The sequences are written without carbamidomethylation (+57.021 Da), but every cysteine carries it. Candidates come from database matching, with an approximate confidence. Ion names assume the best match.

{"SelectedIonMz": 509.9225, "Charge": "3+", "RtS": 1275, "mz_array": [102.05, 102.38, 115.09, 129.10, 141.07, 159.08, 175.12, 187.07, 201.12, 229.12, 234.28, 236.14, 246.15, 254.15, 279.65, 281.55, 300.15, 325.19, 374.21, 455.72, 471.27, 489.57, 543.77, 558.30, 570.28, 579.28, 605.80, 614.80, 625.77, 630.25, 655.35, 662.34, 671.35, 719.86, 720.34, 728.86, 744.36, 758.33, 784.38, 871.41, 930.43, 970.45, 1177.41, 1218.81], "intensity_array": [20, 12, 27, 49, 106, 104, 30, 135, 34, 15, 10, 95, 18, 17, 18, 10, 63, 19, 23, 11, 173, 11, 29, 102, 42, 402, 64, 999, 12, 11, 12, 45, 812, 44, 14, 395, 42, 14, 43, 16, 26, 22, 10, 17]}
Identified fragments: y1+ 175.12, y2+ 246.15, y3+ 374.21, y4+ 471.27, y4++ 236.14, y5+ 558.30, y5++ 279.65, y7+ 744.36, y9+ 930.43, y10++ 543.77, y11++ 579.28, y12++ 614.80, y13++ 671.35, y14++ 728.86, b2+ 187.07, b3+ 300.15, b7+ 655.35, b10+ 970.45, y11-H2O++ 570.28, y12-H2O++ 605.80, y13-H2O++ 662.34, y14-H2O++ 719.86, y14-NH3++ 720.34, a2+ 159.08, int. DL-CO 201.12, int. DL 229.12, E immonium 102.05
ID: ADLAARGEGESPQAR
Confidence: 0.99
Elemental formula: C61H102N22O24 | Precursor error: +1.3 ppm | Measured neutral mass: 1526.746 Da

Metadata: This one is from Homo sapiens. Method used for fragmentation: HCD.